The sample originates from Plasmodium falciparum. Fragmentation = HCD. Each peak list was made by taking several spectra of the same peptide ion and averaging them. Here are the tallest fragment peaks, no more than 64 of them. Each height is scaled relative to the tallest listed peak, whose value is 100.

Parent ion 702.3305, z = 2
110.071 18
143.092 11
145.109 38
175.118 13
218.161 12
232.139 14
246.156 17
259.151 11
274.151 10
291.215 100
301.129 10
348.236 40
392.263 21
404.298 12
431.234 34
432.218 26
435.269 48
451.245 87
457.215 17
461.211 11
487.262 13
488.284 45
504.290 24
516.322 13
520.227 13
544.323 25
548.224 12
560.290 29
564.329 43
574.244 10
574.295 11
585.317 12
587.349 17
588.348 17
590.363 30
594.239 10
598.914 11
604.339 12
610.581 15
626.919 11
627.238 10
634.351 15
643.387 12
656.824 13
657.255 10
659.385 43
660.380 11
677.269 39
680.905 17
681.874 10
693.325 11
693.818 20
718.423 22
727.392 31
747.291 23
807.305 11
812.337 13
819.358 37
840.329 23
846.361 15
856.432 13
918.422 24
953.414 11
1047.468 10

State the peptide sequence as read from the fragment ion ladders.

With m/z 702.3305 and charge 2+, the precursor has a neutral mass of 1402.646 Da.

y series, read from the C-terminus, starting from water plus a proton (19.018):
y1 291.215: +272.197 = K(+144.10)
y? 451.245: +160.030 = tentatively C + G, order unknown
y? 564.329: +113.084 = L/I
y? 727.392: +163.063 = Y
y? 856.432: +129.040 = E
The whole peptide (MH+) lies 547.22 above the last y ion, matching residues left unassigned

b series, reading in from the N-terminus, initial value a proton (1.007):
b1 274.151: +273.144 = E with the terminal +144.10
b? 548.224: +274.073 = residues left unassigned
b? 677.269: +129.045 = E
b? 840.329: +163.060 = Y
b? 953.414: +113.085 = L/I
How far from the last b ion to MH+ minus water? 432.23 = residues left unassigned

Putting the steps together: (+144.10)-E(274.073 Da)EYL(160.030 Da)K(+144.10). This is not a full sequence. Read L as L or I.

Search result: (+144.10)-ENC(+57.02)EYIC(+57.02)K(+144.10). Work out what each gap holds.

274.073 Da is NC(+57.02), whose residues add up to 274.074.
160.030 Da is C(+57.02), whose residues add up to 160.031.
Whole peptide: calculated 1402.646 Da, measured 1402.646.

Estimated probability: 99%
Peak assignments:
ion	m/z
whole tag	145.109
a1	246.156
b1	274.151
y1	291.215
y2	451.245
a3	520.227
b3	548.224
y3	564.329
b4	677.269
precursor-H2O^2	693.325
precursor-NH3^2	693.818
y4	727.392
a5	812.337
b5	840.329
y5	856.432
b6	953.414